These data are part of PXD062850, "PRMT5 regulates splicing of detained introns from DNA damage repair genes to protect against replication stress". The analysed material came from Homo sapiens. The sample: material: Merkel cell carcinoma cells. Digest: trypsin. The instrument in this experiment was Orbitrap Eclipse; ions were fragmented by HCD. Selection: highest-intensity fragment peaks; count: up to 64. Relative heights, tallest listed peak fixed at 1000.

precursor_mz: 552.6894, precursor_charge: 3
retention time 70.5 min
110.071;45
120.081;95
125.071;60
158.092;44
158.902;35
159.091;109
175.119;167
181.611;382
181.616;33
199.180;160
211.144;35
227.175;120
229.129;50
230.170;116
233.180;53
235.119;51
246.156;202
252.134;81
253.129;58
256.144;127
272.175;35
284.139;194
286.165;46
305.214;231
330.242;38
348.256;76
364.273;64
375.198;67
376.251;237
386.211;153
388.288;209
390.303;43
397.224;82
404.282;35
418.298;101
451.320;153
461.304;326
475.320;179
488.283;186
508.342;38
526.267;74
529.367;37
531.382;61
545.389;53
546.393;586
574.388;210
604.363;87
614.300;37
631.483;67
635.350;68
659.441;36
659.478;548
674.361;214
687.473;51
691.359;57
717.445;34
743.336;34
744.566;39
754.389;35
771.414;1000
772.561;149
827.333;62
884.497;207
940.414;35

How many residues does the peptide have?
Its length is 11 residues.

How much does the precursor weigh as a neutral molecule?
1655.046 Da, found by subtracting 1.00728 from the m/z and multiplying the difference by 3.

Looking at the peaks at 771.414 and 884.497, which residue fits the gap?
The gap equals 113.083 and corresponds to leucine or isoleucine (L/I), which has a residue mass of 113.084.

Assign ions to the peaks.
158.09: y1-NH3+ | 159.09: Imm-W | 175.12: y1+ | 199.18: LL-CO internal | 211.14: LP internal | 227.18: LL internal | 229.13: y2-NH3+ | 246.16: y2+ | 256.14: PW-CO internal | 284.14: PW internal | 305.21: whole tag | 330.24: b3++ | 375.20: y3+ | 386.21: y6++ | 397.22: LPW internal | 488.28: y4+ | 526.27: PWLE internal | 529.37: b2-NH3+ | 546.39: b2+ | 631.48: a3+ | 659.48: b3+ | 674.36: y5+ | 744.57: a4+ | 754.39: y6-NH3+ | 771.41: y6+ | 772.56: b4+ | 884.50: y7+

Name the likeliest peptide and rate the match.
LK(tmtpro)LLLPWLEAR, almost certain